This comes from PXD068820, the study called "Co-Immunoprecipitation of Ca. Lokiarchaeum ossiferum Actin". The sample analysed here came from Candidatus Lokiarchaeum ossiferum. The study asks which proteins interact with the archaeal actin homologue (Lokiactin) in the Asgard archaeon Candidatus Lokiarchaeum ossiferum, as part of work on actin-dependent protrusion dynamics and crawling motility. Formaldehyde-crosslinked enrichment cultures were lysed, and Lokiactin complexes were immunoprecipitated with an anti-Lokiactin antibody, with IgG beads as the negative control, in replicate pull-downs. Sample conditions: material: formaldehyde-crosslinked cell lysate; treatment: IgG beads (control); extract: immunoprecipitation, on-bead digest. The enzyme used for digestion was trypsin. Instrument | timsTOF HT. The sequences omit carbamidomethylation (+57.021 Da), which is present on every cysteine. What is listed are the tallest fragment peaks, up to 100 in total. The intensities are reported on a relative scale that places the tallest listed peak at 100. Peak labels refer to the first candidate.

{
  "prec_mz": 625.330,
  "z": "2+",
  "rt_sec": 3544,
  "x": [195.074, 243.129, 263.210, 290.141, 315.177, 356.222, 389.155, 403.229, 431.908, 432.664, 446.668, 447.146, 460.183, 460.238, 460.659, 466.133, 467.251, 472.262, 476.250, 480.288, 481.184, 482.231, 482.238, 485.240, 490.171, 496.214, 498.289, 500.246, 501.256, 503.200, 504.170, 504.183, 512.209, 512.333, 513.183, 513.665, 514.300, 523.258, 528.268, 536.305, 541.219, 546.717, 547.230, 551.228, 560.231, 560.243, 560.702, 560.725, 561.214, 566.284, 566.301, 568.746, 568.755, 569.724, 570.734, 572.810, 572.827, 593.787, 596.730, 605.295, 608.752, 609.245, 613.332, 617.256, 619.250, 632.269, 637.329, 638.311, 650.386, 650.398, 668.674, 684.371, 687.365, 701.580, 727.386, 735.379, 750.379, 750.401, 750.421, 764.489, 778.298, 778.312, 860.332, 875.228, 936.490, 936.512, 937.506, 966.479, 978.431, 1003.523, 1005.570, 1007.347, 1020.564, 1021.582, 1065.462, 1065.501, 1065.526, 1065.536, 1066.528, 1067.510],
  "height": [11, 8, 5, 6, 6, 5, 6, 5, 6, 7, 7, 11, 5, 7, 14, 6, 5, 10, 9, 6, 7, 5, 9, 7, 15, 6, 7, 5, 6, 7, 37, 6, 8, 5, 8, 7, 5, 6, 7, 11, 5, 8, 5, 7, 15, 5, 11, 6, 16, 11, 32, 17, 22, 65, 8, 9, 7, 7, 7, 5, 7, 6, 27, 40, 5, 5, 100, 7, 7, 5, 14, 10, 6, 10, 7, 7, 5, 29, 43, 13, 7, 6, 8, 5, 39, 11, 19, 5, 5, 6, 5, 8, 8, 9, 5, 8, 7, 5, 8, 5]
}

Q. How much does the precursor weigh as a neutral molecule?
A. 1248.645 Da, where the mass equals 2 times (m/z − 1.00728).

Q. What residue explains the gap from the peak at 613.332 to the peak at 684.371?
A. gap=71.039; residue=alanine (A); residue mass=71.037

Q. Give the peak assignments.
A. y4 566.301, y5 +A 637.329, y6 +L 750.421, y7 +W 936.490, b4 500.246, b5 +L 613.332, b6 +A 684.371, b8 +RY 1003.523, y7-NH3(2+) 460.238, b4-H2O 482.238

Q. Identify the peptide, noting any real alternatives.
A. LEAWLARYDI (prob. 98%)

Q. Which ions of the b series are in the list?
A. b4, b5, b6 and b8.